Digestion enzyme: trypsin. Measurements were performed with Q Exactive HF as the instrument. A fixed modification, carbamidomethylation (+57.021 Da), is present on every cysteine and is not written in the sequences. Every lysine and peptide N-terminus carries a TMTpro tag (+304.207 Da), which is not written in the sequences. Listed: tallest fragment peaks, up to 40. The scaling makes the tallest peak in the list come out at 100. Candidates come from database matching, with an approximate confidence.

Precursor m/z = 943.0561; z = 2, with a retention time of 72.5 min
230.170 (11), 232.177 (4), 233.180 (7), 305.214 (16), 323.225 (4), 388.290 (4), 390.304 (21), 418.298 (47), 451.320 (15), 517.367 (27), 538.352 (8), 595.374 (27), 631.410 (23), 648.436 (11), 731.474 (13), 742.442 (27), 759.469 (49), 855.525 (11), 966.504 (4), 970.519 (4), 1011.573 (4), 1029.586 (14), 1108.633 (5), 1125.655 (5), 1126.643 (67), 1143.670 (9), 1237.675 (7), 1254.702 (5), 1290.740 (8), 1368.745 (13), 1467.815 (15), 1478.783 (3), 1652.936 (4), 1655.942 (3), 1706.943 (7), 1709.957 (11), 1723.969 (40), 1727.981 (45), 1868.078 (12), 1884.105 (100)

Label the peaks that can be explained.
451.32 y1, 538.35 y2, 595.37 y3, 742.44 y4, 855.53 y5, 1029.59 y7, 1126.64 y8, 1254.70 y9, 1368.75 y10, 1467.82 y11, 418.30 b1, 517.37 b2, 631.41 b3, 759.47 b4, 1143.67 b8, 1290.74 b9, 1011.57 y7-H2O, 1108.63 y8-H2O, 1237.68 y9-NH3, 1125.66 b8-H2O, 390.30 a1, 731.47 a4, 305.21 whole tag

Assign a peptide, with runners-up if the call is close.
  IVNQPSSLFGSK	confident

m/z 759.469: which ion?
Identity of m/z 759.469: b4 - the first 4 residues (IVNQ), charge 1+.

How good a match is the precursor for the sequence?
The calculated value is m/z 943.0556, and the resulting error is +0.6 ppm.